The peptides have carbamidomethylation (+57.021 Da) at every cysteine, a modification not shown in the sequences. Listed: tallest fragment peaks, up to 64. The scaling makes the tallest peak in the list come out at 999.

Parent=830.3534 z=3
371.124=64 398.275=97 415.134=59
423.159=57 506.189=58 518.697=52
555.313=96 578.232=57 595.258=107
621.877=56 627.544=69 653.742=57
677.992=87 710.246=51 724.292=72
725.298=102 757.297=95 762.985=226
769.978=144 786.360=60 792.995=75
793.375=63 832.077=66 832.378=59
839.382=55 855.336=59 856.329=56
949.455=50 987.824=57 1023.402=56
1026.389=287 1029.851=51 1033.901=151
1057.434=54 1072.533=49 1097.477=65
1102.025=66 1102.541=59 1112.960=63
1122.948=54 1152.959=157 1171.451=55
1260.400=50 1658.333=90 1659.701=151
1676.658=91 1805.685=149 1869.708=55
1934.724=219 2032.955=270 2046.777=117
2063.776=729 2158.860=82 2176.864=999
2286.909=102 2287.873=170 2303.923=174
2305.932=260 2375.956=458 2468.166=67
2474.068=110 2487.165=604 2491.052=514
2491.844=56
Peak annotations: y18 (2176.86) | y17 (2063.78) | y20 (2375.96) | y9 (1026.39) | y16 (1934.72) | y19-NH3 (2287.87) | y19++ (1152.96) | y15 (1805.69) | y17-NH3 (2046.78) | y5 (595.26) | y19-H2O (2286.91) | b5 (555.31) | y14 (1676.66) | y18-H2O (2158.86) | y6 (724.29) | y7 (855.34) | y5-NH3 (578.23) | y17-H2O++ (1023.40)
Possible sequences:
#1 IAQLEEELEEEQGNMEAM[Oxidation]SDR plus a sodium ion in place of a proton (+21.982 Da), site not determined | 90%
Protein match: Myosin-11 (Myh11, O08638)
Protein positions: 1738-1758

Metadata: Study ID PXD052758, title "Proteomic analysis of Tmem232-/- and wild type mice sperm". Sample origin: Mus musculus. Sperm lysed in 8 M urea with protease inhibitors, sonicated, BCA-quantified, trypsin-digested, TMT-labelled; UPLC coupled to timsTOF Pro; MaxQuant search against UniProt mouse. The sample: material: sperm from caudal epididymis; time: 8 weeks old; multiplexed genotypes: Tmem232 knockout and wild type. The proteins had been digested by trypsin. The data come from timsTOF Pro. Fragment m/z values are singly charged equivalents where a charge could be assigned, and as recorded otherwise.